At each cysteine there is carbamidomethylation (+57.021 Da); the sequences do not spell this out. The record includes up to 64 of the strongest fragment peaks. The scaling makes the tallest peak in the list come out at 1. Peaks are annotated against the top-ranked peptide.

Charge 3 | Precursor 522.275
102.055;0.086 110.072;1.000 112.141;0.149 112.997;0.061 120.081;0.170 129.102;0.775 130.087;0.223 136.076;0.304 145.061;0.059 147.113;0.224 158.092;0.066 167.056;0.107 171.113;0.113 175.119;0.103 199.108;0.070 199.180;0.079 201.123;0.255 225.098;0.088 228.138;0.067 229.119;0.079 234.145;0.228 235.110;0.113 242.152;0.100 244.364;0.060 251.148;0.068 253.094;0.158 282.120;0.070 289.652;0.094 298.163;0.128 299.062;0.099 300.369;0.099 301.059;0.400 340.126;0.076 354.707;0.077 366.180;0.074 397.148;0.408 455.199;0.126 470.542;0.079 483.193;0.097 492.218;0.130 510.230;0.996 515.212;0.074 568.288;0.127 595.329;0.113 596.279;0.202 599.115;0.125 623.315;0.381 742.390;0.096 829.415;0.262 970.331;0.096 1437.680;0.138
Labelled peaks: {"147.113": "y1+", "234.145": "y2+", "742.390": "y7+", "829.415": "y8+", "171.113": "b2+", "510.230": "b5+", "623.315": "b6+", "129.102": "y1-H2O+", "130.087": "y1-NH3+", "492.218": "b5-H2O+", "282.120": "internal GSH", "340.126": "internal SHD", "366.180": "internal HDI", "397.148": "internal GSHD", "110.072": "immonium H"}
Top candidate: LGSHDILSGSNHISK [near certain]
Bonds covered: 7 of 14
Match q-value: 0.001
Source protein: Methyl-accepting chemotaxis protein (TPE_0434, S5ZS85)
Residues: 643-657
Observed mass: 1563.803 Da
Order not shown by the fragments: L1-G2, S3-D5, G9-I13

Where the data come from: The sample: organism: Treponema pedis; material: cell pellet. The peptides come from proteins digested with trypsin. MS used: Q Exactive.